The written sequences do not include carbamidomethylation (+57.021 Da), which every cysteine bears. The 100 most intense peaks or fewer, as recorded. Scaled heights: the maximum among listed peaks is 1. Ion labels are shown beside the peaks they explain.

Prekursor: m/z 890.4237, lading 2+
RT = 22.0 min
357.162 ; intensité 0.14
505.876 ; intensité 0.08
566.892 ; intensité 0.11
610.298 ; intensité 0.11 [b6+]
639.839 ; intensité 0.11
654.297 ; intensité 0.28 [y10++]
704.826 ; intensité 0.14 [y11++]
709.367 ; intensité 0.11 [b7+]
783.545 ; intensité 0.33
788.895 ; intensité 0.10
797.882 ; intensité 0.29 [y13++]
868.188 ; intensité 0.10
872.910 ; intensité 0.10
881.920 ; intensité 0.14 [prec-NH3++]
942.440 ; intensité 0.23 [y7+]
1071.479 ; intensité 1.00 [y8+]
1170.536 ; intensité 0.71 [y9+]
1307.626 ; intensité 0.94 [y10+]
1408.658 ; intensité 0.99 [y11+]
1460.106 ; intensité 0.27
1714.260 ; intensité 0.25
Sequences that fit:
- NASVTHVEYCTTLER 0.90
Elemental formula: C74H118N22O27S
Calculated monoisotopic mass: 1778.8257 Da
Residues the ladder does not order: N1-A2, S3-V4, Y9-R15

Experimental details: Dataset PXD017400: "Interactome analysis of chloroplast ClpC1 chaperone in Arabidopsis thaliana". This one is from Arabidopsis thaliana. Sample details: material: rosette leaf, StrepTactin affinity eluate. For digestion, trypsin was used. Instrument used: Q Exactive.